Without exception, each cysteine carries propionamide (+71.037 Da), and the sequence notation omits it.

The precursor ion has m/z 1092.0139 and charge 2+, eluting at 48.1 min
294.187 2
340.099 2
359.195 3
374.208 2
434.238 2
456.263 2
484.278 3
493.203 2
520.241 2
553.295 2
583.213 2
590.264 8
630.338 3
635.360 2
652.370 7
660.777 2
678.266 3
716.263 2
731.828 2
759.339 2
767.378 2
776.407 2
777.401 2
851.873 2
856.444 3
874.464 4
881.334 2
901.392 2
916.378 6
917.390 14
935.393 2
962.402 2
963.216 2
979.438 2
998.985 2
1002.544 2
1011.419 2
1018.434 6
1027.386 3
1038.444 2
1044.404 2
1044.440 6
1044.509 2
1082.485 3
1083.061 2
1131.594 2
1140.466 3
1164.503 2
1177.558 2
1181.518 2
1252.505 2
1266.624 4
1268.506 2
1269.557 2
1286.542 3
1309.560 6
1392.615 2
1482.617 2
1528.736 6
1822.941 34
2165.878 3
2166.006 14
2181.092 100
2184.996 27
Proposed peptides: {"ILQEYQVQYTPQGDSDNGK": "90%"}
Monoisotopic mass: 2182.0178 Da
Precursor error: -2.1 ppm
Bond coverage: 6 of 18
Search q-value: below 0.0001
Protein: Glutaminase kidney isoform, mitochondrial (GLS, O94925)
Position in protein: 638-656
Species: Homo sapiens
Measured neutral mass: 2182.013 Da
Ion assignments:
294.187 2 ?
340.099 2 ?
359.195 3 ?
374.208 2 ?
434.238 2 ?
456.263 2 ?
484.278 3 b(4)
493.203 2 ?
520.241 2 y(5)
553.295 2 ?
583.213 2 ?
590.264 8 ?
630.338 3 ?
635.360 2 ?
652.370 7 ?
660.777 2 ?
678.266 3 ?
716.263 2 ?
731.828 2 ?
759.339 2 ?
767.378 2 ?
776.407 2 ?
777.401 2 ?
851.873 2 ?
856.444 3 b(7)-H2O
874.464 4 b(7)
881.334 2 ?
901.392 2 ?
916.378 6 ?
917.390 14 y(9)
935.393 2 ?
962.402 2 ?
963.216 2 ?
979.438 2 ?
998.985 2 ?
1002.544 2 b(8)
1011.419 2 ?
1018.434 6 y(10)
1027.386 3 ?
1038.444 2 ?
1044.404 2 ?
1044.440 6 ?
1044.509 2 ?
1082.485 3 ?
1083.061 2 ?
1131.594 2 ?
1140.466 3 ?
1164.503 2 y(11)-NH3
1177.558 2 ?
1181.518 2 y(11)
1252.505 2 ?
1266.624 4 b(10)
1268.506 2 ?
1269.557 2 ?
1286.542 3 ?
1309.560 6 y(12)
1392.615 2 ?
1482.617 2 ?
1528.736 6 ?
1822.941 34 ?
2165.878 3 ?
2166.006 14 ?
2181.092 100 ?
2184.996 27 ?

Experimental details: Taxon: Homo sapiens. Experimental condition: material: cerebral cortex; clinical group: chronic traumatic encephalopathy; extract: sarkosyl-insoluble fraction. enzyme=trypsin. MS used: timsTOF Pro.